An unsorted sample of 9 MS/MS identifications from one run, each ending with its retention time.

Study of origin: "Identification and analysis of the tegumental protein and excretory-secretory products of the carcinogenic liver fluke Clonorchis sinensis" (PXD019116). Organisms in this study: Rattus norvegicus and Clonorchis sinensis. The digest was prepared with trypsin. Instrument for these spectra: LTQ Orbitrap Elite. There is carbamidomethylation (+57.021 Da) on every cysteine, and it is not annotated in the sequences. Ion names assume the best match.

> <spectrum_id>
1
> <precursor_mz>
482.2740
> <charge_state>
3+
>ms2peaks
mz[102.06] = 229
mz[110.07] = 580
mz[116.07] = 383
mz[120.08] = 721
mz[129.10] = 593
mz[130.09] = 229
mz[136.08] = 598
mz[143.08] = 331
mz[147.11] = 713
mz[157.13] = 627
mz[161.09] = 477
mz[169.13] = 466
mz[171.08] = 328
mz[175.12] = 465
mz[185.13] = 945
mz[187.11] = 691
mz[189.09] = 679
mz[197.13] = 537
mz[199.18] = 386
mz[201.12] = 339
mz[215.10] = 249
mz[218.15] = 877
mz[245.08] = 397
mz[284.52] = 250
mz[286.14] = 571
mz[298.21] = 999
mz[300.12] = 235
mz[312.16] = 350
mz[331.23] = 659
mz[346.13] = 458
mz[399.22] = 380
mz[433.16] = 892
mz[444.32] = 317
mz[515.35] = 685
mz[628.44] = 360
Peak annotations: 147.11 = y1+ | 218.15 = y2+ | 331.23 = y3+ | 444.32 = y4+ | 515.35 = y5+ | 628.44 = y6+ | 189.09 = b2+ | 433.16 = b4+ | 129.10 = y1-H2O+ | 130.09 = y1-NH3+ | 201.12 = y2-NH3+ | 171.08 = b2-H2O+ | 300.12 = b3-H2O+ | 161.09 = a2+ | 286.14 = internal DVA | 298.21 = internal LAL | 346.13 = internal TED | 399.22 = internal ADVL | 102.06 = imm E
Assignment: STEDVADVLALIAK
Certainty: near certain
Runners-up: none
Recorded at 45.9 min

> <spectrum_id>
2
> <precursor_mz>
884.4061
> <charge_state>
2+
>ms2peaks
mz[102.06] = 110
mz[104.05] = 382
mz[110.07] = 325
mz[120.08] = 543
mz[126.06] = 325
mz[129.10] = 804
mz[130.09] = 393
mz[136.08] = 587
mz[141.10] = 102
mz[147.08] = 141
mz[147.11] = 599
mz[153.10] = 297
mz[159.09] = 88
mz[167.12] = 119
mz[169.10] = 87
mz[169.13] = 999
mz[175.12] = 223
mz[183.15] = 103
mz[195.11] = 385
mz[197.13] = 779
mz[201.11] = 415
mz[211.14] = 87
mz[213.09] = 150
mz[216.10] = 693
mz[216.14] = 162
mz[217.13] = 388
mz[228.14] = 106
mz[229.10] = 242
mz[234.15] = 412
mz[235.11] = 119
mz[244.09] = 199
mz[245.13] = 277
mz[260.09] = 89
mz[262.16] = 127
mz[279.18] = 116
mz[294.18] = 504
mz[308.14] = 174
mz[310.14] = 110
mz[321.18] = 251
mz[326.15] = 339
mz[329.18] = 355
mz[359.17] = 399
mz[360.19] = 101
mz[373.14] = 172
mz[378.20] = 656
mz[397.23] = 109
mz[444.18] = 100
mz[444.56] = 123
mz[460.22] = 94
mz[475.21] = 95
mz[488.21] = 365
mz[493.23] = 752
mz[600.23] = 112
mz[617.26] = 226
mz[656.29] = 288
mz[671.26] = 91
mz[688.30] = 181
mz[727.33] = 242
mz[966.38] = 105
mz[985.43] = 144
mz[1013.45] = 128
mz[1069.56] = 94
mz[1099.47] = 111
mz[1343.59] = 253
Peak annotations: 147.11 = y1+ | 234.15 = y2+ | 321.18 = y3+ | 378.20 = y4+ | 493.23 = y5+ | 656.29 = y6+ | 727.33 = y7+ | 1099.47 = y10+ | 1343.59 = y12+ | 197.13 = b2+ | 294.18 = b3+ | 129.10 = y1-H2O+ | 130.09 = y1-NH3+ | 216.14 = y2-H2O+ | 360.19 = y4-H2O+ | 169.13 = a2+ | 167.12 = internal PP-CO | 195.11 = internal PP | 201.11 = internal PM-CO | 216.10 = internal NE-CO | 217.13 = internal PF-CO | 229.10 = internal PM | 235.11 = internal AY | 244.09 = internal NE | 245.13 = internal PF | 260.09 = internal N[+0.9840]GS | 326.15 = internal PPM | 359.17 = internal PFN | 373.14 = internal NEE | 444.18 = internal NEEA | 488.21 = internal PFNE | 617.26 = internal PFNEE | 688.30 = internal PFNEEA | 102.06 = imm E | 104.05 = imm M | 120.08 = imm F | 136.08 = imm Y
Assignment: VPPMPFNEEAYN[+0.9840]GSSK
Certainty: near certain
Runners-up: none
Recorded at 21.7 min

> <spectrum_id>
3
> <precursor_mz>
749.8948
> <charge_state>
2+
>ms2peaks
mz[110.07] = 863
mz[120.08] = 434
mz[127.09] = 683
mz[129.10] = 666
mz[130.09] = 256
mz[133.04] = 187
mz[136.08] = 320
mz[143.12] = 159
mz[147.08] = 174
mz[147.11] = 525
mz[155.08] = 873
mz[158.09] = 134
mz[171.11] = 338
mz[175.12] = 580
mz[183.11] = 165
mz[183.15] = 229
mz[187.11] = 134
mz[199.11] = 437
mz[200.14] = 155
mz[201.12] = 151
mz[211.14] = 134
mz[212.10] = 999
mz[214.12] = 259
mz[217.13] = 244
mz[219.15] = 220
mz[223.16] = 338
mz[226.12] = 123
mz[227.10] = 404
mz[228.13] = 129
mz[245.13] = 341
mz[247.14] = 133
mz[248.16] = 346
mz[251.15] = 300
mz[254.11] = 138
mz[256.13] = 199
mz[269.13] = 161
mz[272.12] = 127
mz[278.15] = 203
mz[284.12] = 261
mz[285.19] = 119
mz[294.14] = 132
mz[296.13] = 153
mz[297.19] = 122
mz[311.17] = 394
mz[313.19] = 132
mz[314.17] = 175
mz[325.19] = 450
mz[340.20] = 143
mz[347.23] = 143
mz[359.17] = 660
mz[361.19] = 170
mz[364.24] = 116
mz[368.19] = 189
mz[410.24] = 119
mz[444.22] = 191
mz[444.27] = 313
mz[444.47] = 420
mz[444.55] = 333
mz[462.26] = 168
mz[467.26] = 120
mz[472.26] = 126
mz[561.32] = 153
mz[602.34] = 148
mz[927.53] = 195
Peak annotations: 147.11 = y1+ | 248.16 = y2+ | 347.23 = y3+ | 462.26 = y4+ | 561.32 = y5+ | 155.08 = b2+ | 284.12 = b3+ | 129.10 = y1-H2O+ | 130.09 = y1-NH3+ | 127.09 = a2+ | 256.13 = a3+ | 269.13 = internal GPN | 311.17 = internal PNV | 368.19 = internal GPNV | 410.24 = internal PNVV
Assignment: GPESTGPNVVVDVTK
Certainty: near certain
Runners-up: none
Recorded at 14.7 min

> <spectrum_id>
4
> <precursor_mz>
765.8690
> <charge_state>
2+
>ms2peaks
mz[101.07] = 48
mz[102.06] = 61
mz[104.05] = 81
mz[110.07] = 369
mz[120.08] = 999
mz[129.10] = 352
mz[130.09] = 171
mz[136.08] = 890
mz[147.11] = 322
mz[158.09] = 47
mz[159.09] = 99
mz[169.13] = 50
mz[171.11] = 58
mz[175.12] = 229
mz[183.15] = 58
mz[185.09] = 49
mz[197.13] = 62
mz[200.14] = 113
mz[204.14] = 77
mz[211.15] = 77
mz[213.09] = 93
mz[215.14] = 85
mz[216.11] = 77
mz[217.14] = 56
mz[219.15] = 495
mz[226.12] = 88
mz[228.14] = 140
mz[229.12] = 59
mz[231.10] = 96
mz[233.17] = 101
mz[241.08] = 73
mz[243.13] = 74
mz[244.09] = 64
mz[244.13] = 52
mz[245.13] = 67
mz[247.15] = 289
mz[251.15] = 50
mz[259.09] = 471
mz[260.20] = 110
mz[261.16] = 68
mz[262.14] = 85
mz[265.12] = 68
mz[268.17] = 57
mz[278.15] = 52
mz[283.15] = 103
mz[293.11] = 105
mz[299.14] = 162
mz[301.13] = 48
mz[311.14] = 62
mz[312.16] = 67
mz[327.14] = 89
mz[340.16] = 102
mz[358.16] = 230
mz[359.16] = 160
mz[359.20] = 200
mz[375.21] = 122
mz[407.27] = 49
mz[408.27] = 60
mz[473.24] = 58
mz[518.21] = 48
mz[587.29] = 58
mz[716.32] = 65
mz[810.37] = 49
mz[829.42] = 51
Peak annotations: 147.11 = y1+ | 262.14 = y2+ | 359.20 = y3+ | 473.24 = y4+ | 587.29 = y5+ | 716.32 = y6+ | 829.42 = y7+ | 247.15 = b2+ | 129.10 = y1-H2O+ | 130.09 = y1-NH3+ | 244.13 = y2-H2O+ | 219.15 = a2+ | 102.06 = imm E | 120.08 = imm F | 136.08 = imm Y
Assignment: VFYYEIENNPDK
Certainty: near certain
Runners-up: none
Recorded at 19.8 min

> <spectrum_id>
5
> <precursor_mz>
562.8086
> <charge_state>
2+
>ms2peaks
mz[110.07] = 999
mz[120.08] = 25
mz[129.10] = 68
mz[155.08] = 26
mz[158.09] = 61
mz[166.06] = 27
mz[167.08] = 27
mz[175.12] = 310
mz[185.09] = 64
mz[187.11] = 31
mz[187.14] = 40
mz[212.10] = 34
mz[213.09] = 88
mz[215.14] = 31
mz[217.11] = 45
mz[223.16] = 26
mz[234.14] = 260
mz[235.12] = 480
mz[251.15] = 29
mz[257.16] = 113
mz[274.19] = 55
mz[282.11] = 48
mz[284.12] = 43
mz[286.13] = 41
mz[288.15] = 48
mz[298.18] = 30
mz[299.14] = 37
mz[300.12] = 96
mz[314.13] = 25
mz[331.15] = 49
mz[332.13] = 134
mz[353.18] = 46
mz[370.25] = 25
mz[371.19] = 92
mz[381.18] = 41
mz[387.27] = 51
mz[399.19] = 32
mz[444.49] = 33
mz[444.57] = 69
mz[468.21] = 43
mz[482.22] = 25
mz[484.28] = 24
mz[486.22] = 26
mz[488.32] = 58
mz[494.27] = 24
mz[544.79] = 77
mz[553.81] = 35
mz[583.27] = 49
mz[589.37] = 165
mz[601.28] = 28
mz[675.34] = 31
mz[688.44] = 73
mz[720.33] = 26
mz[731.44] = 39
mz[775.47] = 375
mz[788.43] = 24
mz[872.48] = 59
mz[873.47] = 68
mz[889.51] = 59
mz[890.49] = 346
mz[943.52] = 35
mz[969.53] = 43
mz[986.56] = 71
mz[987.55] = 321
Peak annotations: 175.12 = y1+ | 274.19 = y2+ | 387.27 = y3+ | 488.32 = y4+ | 589.37 = y5+ | 688.44 = y6+ | 775.47 = y7+ | 890.49 = y8+ | 987.55 = y9+ | 494.27 = y9++ | 235.12 = b2+ | 158.09 = y1-NH3+ | 257.16 = y2-NH3+ | 370.25 = y3-NH3+ | 872.48 = y8-H2O+ | 873.47 = y8-NH3+ | 969.53 = y9-H2O+ | 217.11 = b2-H2O+ | 332.13 = b3-H2O+ | 720.33 = b7-H2O+ | 553.81 = precursor-H2O++ | 185.09 = internal PN[+0.9840]-CO | 187.11 = internal SV | 187.14 = internal TI-CO | 213.09 = internal PN[+0.9840] | 215.14 = internal TI | 282.11 = internal PN[+0.9840]S-H2O | 300.12 = internal PN[+0.9840]S | 399.19 = internal PN[+0.9840]SV | 601.28 = internal PN[+0.9840]SVTT | 110.07 = imm H
Assignment: HPN[+0.9840]SVTTIVR
Certainty: near certain
Runners-up: none
Recorded at 9.1 min

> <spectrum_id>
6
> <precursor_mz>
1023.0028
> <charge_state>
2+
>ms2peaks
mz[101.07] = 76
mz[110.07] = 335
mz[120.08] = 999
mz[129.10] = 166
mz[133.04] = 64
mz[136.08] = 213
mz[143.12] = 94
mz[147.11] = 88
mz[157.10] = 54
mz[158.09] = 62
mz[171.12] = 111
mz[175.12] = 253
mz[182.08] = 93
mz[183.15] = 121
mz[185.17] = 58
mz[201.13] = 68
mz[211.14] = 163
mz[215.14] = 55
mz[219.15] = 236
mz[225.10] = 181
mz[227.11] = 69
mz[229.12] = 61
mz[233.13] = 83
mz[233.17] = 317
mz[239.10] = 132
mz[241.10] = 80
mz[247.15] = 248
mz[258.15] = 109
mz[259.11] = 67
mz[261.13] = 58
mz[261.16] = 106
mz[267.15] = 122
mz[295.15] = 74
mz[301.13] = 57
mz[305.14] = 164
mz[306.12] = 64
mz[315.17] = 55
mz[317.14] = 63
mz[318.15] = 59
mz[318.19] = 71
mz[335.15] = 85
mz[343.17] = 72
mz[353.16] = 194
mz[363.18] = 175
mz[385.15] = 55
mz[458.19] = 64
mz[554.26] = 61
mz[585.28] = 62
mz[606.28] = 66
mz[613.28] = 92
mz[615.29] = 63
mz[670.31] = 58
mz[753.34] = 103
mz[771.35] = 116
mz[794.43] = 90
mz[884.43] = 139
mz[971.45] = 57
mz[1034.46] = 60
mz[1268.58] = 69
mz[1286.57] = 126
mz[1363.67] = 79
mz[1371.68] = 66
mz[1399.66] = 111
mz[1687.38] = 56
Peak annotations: 182.08 = y1+ | 239.10 = y2+ | 225.10 = b2+ | 353.16 = b3+ | 613.28 = b5+ | 771.35 = b7+ | 884.43 = b8+ | 971.45 = b9+ | 615.29 = b12++ | 1286.57 = b13+ | 1399.66 = b14+ | 335.15 = b3-H2O+ | 753.34 = b7-H2O+ | 606.28 = b12-H2O++ | 1268.58 = b13-H2O+ | 585.28 = a5+ | 1371.68 = a14+ | 143.12 = internal GL-CO | 171.12 = internal GL | 201.13 = internal LS | 233.17 = internal LF-CO | 258.15 = internal LSG | 261.16 = internal LF | 267.15 = internal FF-CO | 295.15 = internal FF | 318.15 = internal PYG | 101.07 = imm Q | 110.07 = imm H | 120.08 = imm F | 136.08 = imm Y
Assignment: HSQPYGTLSGNSGLFFIGY
Certainty: near certain
Runners-up: none
Recorded at 43.3 min

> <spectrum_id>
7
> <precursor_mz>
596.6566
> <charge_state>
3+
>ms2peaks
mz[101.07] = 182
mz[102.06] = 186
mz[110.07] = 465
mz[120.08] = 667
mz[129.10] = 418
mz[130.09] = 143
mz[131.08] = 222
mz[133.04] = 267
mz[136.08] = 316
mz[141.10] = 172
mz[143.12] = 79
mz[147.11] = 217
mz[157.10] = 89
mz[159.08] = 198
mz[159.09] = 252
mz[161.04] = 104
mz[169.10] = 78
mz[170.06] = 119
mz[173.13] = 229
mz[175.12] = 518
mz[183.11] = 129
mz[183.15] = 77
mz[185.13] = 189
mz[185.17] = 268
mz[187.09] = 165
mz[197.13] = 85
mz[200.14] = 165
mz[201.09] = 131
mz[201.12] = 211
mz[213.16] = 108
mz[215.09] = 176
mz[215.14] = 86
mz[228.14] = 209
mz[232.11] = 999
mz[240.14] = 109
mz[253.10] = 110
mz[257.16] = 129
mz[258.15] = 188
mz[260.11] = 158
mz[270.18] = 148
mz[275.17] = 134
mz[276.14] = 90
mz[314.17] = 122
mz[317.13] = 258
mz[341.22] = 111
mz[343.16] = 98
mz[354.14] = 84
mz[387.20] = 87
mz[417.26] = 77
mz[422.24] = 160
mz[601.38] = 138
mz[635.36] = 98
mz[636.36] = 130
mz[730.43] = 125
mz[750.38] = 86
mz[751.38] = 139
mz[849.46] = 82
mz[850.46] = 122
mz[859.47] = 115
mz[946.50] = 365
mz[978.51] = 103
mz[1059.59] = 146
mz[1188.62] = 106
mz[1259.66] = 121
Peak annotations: 175.12 = y1+ | 417.26 = y3+ | 601.38 = y5+ | 730.43 = y6+ | 859.47 = y7+ | 946.50 = y8+ | 1059.59 = y9+ | 1188.62 = y10+ | 1259.66 = y11+ | 260.11 = b2+ | 317.13 = b3+ | 257.16 = y4-NH3++ | 133.04 = a1+ | 232.11 = a2+ | 270.18 = internal GVI | 314.17 = internal IAE | 341.22 = internal GVIA | 102.06 = imm E
Assignment: CVGVIAEISEEALNKR
Certainty: near certain
Runners-up: none
Recorded at 29.8 min

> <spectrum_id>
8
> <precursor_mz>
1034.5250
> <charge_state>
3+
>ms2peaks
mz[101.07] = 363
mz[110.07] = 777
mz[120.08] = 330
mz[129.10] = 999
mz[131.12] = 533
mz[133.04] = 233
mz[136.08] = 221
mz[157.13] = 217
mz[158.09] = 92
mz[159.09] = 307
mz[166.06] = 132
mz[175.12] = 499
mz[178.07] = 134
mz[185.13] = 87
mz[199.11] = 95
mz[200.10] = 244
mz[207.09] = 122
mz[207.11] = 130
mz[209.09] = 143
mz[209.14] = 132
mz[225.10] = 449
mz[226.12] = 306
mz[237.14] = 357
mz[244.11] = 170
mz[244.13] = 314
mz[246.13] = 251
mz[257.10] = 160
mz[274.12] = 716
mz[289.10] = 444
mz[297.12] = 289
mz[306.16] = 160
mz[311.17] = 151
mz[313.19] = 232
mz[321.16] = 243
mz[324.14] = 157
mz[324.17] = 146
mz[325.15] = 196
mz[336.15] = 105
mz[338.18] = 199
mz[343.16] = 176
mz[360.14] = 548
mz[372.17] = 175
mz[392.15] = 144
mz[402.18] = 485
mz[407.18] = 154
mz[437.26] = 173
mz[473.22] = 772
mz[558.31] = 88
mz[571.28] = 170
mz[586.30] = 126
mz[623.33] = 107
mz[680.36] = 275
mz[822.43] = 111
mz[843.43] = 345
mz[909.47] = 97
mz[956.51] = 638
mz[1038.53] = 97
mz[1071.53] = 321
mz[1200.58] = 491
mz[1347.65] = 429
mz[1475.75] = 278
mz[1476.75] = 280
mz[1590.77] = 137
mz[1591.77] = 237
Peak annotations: 175.12 = y1+ | 338.18 = y2+ | 437.26 = y3+ | 623.33 = y4+ | 680.36 = y5+ | 843.43 = y6+ | 956.51 = y7+ | 1071.53 = y8+ | 1200.58 = y9+ | 1347.65 = y10+ | 1475.75 = y11+ | 1590.77 = y12+ | 274.12 = b2+ | 402.18 = b3+ | 473.22 = b4+ | 586.30 = b5+ | 822.43 = b7+ | 909.47 = b8+ | 158.09 = y1-NH3+ | 321.16 = y2-NH3+ | 1038.53 = b9-H2O+ | 246.13 = a2+ | 558.31 = a5+ | 157.13 = internal AI-CO | 185.13 = internal AI | 199.11 = internal PT | 200.10 = internal QA | 207.09 = internal HS-H2O | 209.14 = internal VH-CO | 225.10 = internal HS | 237.14 = internal VH | 244.11 = internal GW | 244.13 = internal DK | 289.10 = internal CQ | 306.16 = internal VHS-H2O | 313.19 = internal QAI | 324.17 = internal VHS | 343.16 = internal PTGS | 360.14 = internal CQA | 372.17 = internal HSF | 392.15 = internal FED | 407.18 = internal YGW | 571.28 = internal PTGSID | 101.07 = imm Q | 110.07 = imm H | 120.08 = imm F | 133.04 = imm C(cam) | 136.08 = imm Y | 159.09 = imm W | 1476.75 = y11+ isotope | 1591.77 = y12+ isotope
Assignment: LCQAIVHSFPTGSIDKFEDIYGWVYR
Certainty: near certain
Runners-up: none
Recorded at 46.1 min

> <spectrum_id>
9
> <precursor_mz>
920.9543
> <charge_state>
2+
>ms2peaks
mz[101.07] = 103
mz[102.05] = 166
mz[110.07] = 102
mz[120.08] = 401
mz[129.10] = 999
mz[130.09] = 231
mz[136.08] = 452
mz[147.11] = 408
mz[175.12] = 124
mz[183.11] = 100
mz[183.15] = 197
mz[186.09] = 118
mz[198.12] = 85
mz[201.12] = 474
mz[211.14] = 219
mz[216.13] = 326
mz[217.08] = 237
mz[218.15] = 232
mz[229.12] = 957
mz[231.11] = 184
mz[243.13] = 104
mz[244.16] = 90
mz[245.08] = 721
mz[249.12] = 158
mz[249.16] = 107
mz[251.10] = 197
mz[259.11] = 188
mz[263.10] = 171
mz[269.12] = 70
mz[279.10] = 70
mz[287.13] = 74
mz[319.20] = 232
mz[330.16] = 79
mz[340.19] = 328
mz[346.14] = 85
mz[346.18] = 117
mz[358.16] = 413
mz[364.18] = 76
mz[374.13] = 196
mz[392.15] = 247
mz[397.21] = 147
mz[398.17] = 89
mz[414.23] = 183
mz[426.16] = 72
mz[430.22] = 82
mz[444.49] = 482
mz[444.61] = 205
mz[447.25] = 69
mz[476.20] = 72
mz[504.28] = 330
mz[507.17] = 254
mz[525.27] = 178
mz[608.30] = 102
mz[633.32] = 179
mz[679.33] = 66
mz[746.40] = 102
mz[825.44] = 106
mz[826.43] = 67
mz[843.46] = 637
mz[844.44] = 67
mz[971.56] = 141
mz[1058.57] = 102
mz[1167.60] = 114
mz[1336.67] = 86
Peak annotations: 147.11 = y1+ | 218.15 = y2+ | 319.20 = y3+ | 447.25 = y4+ | 504.28 = y5+ | 633.32 = y6+ | 746.40 = y7+ | 843.46 = y8+ | 971.56 = y9+ | 1336.67 = y12+ | 229.12 = b2+ | 358.16 = b3+ | 129.10 = y1-H2O+ | 130.09 = y1-NH3+ | 430.22 = y4-NH3+ | 825.44 = y8-H2O+ | 826.43 = y8-NH3+ | 201.12 = a2+ | 330.16 = a3+ | 183.15 = internal PL-CO | 186.09 = internal GQ | 198.12 = internal SK-H2O | 211.14 = internal PL | 216.13 = internal SK | 217.08 = internal DE-CO | 243.13 = internal LE | 245.08 = internal DE | 251.10 = internal YS | 263.10 = internal FD | 269.12 = internal GQT-H2O | 279.10 = internal DY | 287.13 = internal GQT | 340.19 = internal PLE | 374.13 = internal DEF-H2O | 392.15 = internal DEF | 397.21 = internal PLEG | 507.17 = internal DEFD | 525.27 = internal PLEGQ | 101.07 = imm Q | 102.05 = imm E | 120.08 = imm F | 136.08 = imm Y
Assignment: IDEFDYSKPLEGQTAK
Certainty: near certain
Runners-up: none
Recorded at 16.3 min